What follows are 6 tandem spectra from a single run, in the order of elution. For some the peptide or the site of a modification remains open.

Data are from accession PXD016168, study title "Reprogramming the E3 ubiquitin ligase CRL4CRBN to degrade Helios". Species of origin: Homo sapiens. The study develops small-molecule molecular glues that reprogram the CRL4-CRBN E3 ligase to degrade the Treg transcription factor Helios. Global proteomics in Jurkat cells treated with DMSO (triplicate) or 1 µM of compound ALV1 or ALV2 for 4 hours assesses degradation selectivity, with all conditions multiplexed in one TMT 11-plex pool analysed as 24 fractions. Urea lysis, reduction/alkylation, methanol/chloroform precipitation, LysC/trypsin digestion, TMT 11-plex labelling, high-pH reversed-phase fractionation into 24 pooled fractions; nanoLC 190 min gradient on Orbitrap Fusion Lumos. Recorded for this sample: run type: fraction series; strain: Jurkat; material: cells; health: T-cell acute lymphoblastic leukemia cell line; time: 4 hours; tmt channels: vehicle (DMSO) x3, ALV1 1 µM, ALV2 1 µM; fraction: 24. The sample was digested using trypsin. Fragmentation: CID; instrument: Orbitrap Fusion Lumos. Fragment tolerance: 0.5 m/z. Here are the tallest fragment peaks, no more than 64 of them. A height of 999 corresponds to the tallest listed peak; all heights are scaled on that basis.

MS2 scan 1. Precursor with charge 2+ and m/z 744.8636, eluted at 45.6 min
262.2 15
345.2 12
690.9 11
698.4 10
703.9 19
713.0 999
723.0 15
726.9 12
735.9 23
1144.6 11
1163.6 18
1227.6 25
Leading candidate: (tmt)-DLSGM(ox)FTTESR - toss-up
Fragment matches:
262.2 y2
345.2 b1
735.9 prec-H2O 2+
1227.6 b9

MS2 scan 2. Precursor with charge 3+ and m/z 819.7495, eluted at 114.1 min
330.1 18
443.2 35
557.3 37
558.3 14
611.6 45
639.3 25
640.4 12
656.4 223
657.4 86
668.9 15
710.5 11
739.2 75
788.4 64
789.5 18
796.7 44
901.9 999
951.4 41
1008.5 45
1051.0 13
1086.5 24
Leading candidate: (ac)-SAELNVPIDPSAPAC(cam)PEPGHK(tmt) - very likely
Fragment matches:
330.1 b3
443.2 b4
557.3 b5
558.3 b5 M+1
611.6 y9 2+
639.3 b6-NH3
640.4 b6-NH3 M+1
656.4 b6
657.4 b6 M+1
739.2 y12 2+
796.7 y13 2+
901.9 y15 2+
951.4 y16 2+

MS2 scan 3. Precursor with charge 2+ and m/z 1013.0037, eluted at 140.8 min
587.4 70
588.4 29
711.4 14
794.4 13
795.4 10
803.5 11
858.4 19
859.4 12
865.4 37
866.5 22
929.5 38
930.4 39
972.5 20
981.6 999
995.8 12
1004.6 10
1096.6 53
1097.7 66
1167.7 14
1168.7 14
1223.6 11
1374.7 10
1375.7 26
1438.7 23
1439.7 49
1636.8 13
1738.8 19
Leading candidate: (tmt)-C(cam)SSFM(ox)APPVTDLGELR - very likely
Fragment matches:
587.4 y5
588.4 y5 M+1
711.4 b4
803.5 y7
858.4 b5
859.4 b5 M+1
929.5 b6
981.6 y9-H2O
1096.6 y10
1438.7 b11

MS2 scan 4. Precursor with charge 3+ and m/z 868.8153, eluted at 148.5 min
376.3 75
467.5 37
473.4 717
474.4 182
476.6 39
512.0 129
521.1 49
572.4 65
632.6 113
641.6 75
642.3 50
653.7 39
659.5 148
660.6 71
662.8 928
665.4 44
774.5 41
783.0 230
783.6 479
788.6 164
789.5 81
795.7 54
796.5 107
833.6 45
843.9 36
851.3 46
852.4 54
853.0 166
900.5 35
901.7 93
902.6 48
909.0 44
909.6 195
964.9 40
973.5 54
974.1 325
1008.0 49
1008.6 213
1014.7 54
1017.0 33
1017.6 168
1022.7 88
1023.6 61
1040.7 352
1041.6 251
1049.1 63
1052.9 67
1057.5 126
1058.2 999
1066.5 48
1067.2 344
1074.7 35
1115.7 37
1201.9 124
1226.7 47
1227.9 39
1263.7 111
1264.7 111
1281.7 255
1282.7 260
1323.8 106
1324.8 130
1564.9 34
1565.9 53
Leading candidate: (tmt)-IDHLSSSAPGSPPDLLESVPK(tmt) - near certain
Fragment matches:
376.3 y1
473.4 y2
474.4 y2 M+1
572.4 y3
632.6 b11-H2O 2+
659.5 y4
660.6 y4 M+1
662.8 y10 2+
783.0 y13 2+
788.6 y5
789.5 y5 M+1
852.4 b15 2+
901.7 y6
902.6 y6 M+1
909.0 b16 2+
1008.0 b18-H2O 2+
1014.7 y7
1017.0 b18 2+
1022.7 b8-H2O
1023.6 b8-H2O M+1
1040.7 b8
1041.6 b8 M+1
1057.5 b19-H2O 2+
1066.5 b19 2+
1226.7 y9
1227.9 y9 M+1
1263.7 b11-H2O
1281.7 b11
1323.8 y10
1564.9 y13

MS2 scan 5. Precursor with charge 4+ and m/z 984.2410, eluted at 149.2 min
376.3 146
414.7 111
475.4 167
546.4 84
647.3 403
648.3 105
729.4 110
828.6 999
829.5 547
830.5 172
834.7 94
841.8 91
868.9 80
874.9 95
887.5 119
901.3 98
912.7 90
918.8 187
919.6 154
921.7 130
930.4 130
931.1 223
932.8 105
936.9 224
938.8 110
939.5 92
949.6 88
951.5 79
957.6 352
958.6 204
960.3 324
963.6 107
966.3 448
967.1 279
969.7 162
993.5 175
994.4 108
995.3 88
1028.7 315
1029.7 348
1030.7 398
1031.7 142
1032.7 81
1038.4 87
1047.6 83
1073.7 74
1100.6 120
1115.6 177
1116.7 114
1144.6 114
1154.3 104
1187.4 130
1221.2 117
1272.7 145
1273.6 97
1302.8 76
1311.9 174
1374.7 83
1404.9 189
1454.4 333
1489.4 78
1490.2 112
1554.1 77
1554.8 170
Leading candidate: (tmt)-GGSSEPGTELQTTEQQAGASASM(ox)AVDAVAEPANAVK(tmt) - very likely
Fragment matches:
376.3 y1
475.4 y2
546.4 y3
647.3 b5
648.3 b5 M+1
828.6 y6
829.5 y6 M+1
938.8 y17 2+
957.6 y7
958.6 y7 M+1
966.3 b17 2+
1028.7 y8
1038.4 y20 2+
1073.7 b20 2+
1144.6 b10
1272.7 b11
1273.6 b11 M+1
1489.4 b29 2+
1554.1 b30 2+

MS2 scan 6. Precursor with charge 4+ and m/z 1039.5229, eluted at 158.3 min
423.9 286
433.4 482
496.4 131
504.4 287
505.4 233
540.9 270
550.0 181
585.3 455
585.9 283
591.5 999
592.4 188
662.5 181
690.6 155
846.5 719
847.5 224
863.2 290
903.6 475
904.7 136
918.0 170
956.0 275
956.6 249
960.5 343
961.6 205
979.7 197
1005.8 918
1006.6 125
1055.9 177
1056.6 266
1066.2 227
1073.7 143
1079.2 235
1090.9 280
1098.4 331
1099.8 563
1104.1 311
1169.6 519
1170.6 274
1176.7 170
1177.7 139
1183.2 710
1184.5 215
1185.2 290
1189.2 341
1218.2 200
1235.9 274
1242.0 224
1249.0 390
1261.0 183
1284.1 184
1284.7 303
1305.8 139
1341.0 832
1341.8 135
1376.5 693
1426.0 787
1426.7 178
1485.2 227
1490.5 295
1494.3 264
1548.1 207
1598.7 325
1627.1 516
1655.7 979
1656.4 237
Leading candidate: (tmt)-GHGDTAASTAAPLSEEGEVTSGLQALAVEDTGGPSASAGK(tmt) - near certain
Fragment matches:
423.9 y7 2+
433.4 y2
504.4 y3
550.0 b10 2+
585.3 b11 2+
591.5 y4
592.4 y4 M+1
662.5 y5
690.6 b13 2+
846.5 y7
847.5 y7 M+1
863.2 b16 2+
903.6 y8
904.7 y8 M+1
956.0 b18 2+
960.5 y9
961.6 y9 M+1
979.7 y19 2+
1005.8 b19 2+
1055.9 b20 2+
1073.7 y21 2+
1099.8 b21 2+
1169.6 b11
1170.6 b11 M+1
1176.7 y11
1177.7 y11 M+1
1184.5 b23 2+
1249.0 b24 2+
1284.1 b25 2+
1305.8 y12
1341.0 b26 2+
1376.5 b27 2+
1426.0 b28 2+
1490.5 b29 2+
1548.1 b30 2+
1598.7 b31 2+
1627.1 b32 2+
1655.7 b33 2+